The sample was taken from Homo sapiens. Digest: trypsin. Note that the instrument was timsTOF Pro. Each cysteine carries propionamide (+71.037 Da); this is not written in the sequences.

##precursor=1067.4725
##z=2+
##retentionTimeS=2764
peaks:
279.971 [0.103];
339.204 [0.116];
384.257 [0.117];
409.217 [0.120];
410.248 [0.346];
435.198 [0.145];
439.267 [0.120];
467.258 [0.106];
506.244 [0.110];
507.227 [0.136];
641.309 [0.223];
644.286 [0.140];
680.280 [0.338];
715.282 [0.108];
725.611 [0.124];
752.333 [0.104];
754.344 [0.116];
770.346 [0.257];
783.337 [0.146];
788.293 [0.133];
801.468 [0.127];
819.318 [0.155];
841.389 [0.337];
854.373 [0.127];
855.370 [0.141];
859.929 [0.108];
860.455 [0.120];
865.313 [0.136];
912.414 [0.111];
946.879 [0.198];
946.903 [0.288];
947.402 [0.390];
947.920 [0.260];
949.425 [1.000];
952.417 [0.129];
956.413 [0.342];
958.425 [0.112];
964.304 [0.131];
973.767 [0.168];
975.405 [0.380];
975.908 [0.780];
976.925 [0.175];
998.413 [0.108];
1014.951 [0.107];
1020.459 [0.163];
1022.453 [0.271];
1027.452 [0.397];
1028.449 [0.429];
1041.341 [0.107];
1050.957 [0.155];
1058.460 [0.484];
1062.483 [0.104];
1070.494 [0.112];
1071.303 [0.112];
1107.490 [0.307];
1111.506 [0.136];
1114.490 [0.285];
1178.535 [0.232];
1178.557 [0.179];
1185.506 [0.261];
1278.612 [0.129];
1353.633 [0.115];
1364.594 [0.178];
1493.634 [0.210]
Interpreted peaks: 435.198 (y3) | 506.244 (y4) | 680.280 (y5) | 949.425 (y8) | 1020.459 (y9) | 1107.490 (y10) | 1178.535 (y11) | 1364.594 (y13) | 1493.634 (y14) | 946.903 (y18++) | 975.405 (y19++) | 339.204 (b4) | 410.248 (b5) | 467.258 (b6) | 641.309 (b7) | 770.346 (b8) | 841.389 (b9) | 956.413 (b10) | 1027.452 (b11) | 1114.490 (b12) | 1185.506 (b13) | 1353.633 (b15) | 752.333 (b8-H2O) | 439.267 (a6) | 1058.460 (prec-H2O++) | 947.402 (y18++ iso1) | 975.908 (y19++ iso1) | 1028.449 (b11 iso1)
Assignment: ALGPAGCEADASAPATCAEMR 99%
Explained intensity: 63%
Backbone bonds with an ion: 16 of 20
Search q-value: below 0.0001
Source protein: Agrin (AGRN, O00468)
Order taken from the database: A1-L2, P14-A15, E19-R21